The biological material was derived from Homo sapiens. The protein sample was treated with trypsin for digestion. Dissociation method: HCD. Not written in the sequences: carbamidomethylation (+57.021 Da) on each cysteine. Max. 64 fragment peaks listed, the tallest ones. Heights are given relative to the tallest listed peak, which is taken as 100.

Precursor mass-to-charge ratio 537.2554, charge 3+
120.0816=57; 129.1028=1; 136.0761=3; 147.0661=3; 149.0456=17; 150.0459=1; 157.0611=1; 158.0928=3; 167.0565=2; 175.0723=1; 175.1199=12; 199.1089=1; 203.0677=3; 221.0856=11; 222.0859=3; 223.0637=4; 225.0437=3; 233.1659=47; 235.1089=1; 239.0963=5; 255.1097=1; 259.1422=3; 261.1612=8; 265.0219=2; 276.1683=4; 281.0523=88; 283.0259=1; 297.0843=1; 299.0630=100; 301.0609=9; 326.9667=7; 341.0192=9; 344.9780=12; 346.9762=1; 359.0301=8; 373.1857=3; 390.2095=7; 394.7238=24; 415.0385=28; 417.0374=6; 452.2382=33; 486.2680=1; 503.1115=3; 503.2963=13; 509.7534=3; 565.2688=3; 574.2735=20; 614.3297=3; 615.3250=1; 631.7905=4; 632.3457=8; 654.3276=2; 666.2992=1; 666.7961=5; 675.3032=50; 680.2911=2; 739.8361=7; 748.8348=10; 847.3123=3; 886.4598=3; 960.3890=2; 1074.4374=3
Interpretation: LFSDEDDRQ(+0.98)INTR
Probability correct: 99%
Competing matches: none
PTMs: deamidation on Q9 | Precursor error: +4.0 ppm | Matched intensity: 49% | Species: Homo sapiens | Measured neutral mass: 1608.744 Da | Residues whose order the peaks leave open: none
Peaks accounted for:
120.0816  immonium F
158.0928  y1-NH3
175.0723  int SD-CO
175.1199  y1
203.0677  int SD
233.1659  a2
235.1089  int FS
259.1422  y2-NH3
261.1612  b2
276.1683  y2
373.1857  y3-NH3
390.2095  y3
394.7238  y6++
452.2382  y7++
486.2680  y4-NH3
503.2963  y4
509.7534  y8++
565.2688  y9-H2O++
574.2735  y9++
614.3297  y5-H2O
631.7905  y10++
632.3457  y5
666.2992  y11-H2O++
666.7961  y11-NH3++
675.3032  y11++
739.8361  y12-H2O++
748.8348  y12++